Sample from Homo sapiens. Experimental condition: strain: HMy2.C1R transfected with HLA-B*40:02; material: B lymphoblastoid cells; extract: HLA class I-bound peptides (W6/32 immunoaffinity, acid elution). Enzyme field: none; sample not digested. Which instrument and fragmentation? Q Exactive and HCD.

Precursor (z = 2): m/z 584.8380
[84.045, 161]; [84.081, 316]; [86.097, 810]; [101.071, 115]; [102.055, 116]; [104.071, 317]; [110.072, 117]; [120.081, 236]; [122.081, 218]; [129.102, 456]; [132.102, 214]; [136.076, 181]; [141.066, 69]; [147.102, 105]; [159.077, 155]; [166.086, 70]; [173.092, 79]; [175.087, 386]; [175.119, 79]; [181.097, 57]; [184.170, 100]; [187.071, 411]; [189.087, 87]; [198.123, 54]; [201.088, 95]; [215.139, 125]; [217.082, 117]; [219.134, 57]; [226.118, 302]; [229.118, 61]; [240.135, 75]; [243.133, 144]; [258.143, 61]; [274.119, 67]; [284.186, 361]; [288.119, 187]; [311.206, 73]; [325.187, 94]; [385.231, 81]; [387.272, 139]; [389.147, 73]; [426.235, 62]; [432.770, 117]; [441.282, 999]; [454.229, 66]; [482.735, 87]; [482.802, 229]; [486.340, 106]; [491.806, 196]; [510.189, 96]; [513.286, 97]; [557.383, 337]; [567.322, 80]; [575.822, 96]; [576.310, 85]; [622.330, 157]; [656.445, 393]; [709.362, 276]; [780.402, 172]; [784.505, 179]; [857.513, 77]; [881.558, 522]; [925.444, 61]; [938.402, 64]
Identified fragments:
y1	175.119
y3	387.272
y4	486.340
y5	557.383
y6	656.445
y7	784.505
y8	881.558
y8 2+	441.282
y9 2+	491.806
b2	187.071
b3	288.119
y8-NH3 2+	432.770
y9-H2O 2+	482.802
a2	159.077
int PQ-CO	198.123
int PQ	226.118
int PQV	325.187
int TPQV	426.235
E-H2O immonium	84.045
L/I immonium	86.097
Q immonium	101.071
E immonium	102.055
Call: GETPQVAVIVR
Match probability: 99%
Molecular formula: C51H89N15O16
Cleavages seen: 8 of 10
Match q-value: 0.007
Protein match: Eukaryotic translation initiation factor 4 gamma 1 (EIF4G1, Q04637)
Location: 221-231
Taxon: Homo sapiens
Order not fixed by the main ion series: G1-E2, I9-V10